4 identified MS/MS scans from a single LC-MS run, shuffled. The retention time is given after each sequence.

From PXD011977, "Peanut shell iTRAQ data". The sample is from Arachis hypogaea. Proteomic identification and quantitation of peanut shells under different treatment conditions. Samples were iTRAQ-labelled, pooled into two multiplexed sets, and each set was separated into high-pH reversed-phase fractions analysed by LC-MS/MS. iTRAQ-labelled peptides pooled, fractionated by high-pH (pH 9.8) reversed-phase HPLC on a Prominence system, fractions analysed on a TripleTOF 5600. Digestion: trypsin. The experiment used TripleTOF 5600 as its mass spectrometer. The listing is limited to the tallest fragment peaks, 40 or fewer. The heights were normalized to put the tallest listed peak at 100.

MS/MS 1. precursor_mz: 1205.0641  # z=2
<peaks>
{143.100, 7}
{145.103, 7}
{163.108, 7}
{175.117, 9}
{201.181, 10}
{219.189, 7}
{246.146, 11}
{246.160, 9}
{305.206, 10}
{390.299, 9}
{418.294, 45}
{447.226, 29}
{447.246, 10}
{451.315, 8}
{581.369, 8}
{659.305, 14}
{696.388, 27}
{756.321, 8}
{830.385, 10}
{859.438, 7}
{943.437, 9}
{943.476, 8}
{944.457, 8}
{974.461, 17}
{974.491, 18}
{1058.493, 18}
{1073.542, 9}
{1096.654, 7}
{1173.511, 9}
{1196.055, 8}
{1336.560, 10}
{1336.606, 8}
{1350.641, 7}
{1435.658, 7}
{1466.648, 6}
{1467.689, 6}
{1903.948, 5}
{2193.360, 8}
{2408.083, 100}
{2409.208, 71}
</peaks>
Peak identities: y1 at 175.117, y2 at 246.160, y4 at 447.226, y6 at 659.305, y8 at 830.385, y9 at 943.476, y10 at 1058.493, y11 at 1173.511, y12 at 1336.560, y13 at 1435.658, b1 at 418.294, b2 at 581.369, b3 at 696.388, b4 at 859.438, b5 at 974.491, b6 at 1073.542, b9 at 1466.648, y7-NH3 at 756.321, a1 at 390.299, precursor-H2O^2 at 1196.055
Sequence: (+304.21)-IYDYDVYN(+0.98)DLGNPDSNAR (98%)
tR = 33.5 min

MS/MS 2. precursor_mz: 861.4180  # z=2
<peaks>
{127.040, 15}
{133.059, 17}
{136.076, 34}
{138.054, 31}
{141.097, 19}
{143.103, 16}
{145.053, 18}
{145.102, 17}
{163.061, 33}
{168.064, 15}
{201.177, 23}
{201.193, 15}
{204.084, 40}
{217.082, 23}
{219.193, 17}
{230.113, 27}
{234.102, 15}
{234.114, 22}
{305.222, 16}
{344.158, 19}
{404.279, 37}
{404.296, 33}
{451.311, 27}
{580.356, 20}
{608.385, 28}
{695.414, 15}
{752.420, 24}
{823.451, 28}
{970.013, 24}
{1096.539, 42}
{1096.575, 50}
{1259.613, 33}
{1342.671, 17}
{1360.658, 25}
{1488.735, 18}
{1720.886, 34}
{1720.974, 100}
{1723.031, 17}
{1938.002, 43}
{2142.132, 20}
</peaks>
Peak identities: y1 at 133.059, b1 at 404.279, b4 at 695.414, b5 at 752.420, b6 at 823.451, b9 at 1096.575, b10 at 1259.613, b11 at 1360.658, b12 at 1488.735, y2-NH3 at 217.082, y3-H2O at 344.158, b11-H2O at 1342.671, internal GAT at 230.113, imm(Y) at 136.076
Sequence: (+304.21)-VGFSGATGDYTQTN (99%)
tR = 16.4 min

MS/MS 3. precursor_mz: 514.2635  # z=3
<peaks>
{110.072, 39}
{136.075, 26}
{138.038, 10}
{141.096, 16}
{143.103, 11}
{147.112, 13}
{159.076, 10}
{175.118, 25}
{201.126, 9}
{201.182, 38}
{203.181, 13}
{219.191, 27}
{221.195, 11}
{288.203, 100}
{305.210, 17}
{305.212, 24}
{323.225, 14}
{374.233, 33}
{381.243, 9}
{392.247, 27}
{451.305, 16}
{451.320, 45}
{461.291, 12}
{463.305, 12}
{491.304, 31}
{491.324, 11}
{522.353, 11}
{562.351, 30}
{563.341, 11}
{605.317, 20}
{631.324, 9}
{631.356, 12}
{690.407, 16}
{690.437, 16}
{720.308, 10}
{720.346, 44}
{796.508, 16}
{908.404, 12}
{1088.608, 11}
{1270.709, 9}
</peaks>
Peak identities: y1 at 175.118, y2 at 288.203, y5 at 605.317, y6 at 720.346, y8 at 908.404, b1 at 392.247, b2 at 491.304, b3 at 562.351, b5 at 690.407, tag ion at 305.212
Sequence: (+304.21)-SVAAGMN(+0.98)AMDLR (98%)
tR = 17.5 min

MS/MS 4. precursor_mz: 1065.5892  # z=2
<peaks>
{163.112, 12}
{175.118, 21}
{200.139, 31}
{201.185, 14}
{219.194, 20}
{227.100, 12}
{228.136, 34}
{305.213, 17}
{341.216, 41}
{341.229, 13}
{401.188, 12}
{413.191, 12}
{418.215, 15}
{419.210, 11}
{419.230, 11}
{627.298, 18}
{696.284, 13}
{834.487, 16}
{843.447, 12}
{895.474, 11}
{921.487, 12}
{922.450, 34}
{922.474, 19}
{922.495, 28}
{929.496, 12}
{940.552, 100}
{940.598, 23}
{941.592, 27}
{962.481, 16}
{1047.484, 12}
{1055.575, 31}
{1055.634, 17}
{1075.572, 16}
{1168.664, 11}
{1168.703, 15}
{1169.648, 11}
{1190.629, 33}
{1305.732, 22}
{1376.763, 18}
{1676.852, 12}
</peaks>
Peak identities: y1 at 175.118, y8 at 940.552, y9 at 1055.575, y10 at 1168.664, y11 at 1305.732, y12 at 1376.763, y15 at 1676.852, y16^2 at 895.474, b2 at 228.136, b3 at 341.216, b10 at 1075.572, b11 at 1190.629, a2 at 200.139
Sequence: NLILQGDAHIDPNVLQLTR (99%)
tR = 34.7 min